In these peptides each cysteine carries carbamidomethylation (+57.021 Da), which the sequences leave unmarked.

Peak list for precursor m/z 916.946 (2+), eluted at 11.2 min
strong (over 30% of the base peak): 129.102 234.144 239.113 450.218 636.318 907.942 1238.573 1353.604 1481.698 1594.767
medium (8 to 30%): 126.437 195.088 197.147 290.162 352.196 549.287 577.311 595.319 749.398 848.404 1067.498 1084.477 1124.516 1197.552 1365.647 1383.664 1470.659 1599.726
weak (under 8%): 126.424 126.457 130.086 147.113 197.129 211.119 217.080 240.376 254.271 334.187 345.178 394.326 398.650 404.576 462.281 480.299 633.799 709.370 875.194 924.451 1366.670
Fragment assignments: y1+ 147.113; y2+ 234.144; y4+ 450.218; y5+ 549.287; y6+ 636.318; y7+ 749.398; y10+ 1067.498; y11+ 1124.516; y12+ 1238.573; y13+ 1353.604; y14+ 1481.698; y15+ 1594.767; y16++ 848.404; b2+ 239.113; b3+ 352.196; b4+ 480.299; b5+ 595.319; b6+ 709.370; b9+ 924.451; b10+ 1084.477; b11+ 1197.552; b13+ 1383.664; b15+ 1599.726; y1-H2O+ 129.102; y1-NH3+ 130.086; y3-H2O+ 345.178; b3-H2O+ 334.187; b4-H2O+ 462.281; b5-H2O+ 577.311; b12-H2O++ 633.799; b13-H2O+ 1365.647; a2+ 211.119; prec-H2O++ 907.942; internal SE 217.080
Shortlist:
1. HTLKDNGGTCISVSESK (99%)
PTMs: only the fixed ones
Backbone bonds with an ion: 14 of 16
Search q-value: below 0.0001
Taxon: Sordaria macrospora
Order not shown by the fragments: G8-T9, S14-E15

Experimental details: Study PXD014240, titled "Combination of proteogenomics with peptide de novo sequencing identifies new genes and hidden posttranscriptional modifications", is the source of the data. Biological source: Sordaria macrospora. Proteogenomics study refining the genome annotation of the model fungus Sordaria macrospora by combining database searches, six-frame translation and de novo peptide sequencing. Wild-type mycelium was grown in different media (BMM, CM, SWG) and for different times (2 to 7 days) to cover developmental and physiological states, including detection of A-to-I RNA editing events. Sample conditions: strain: R19027 (wild type); genotype: wild type; genome: PRJNA391581; material: mycelium; time: 7 days; medium: BMM liquid medium; method: trypsin digestion, pH 8. Cleavage enzyme: trypsin.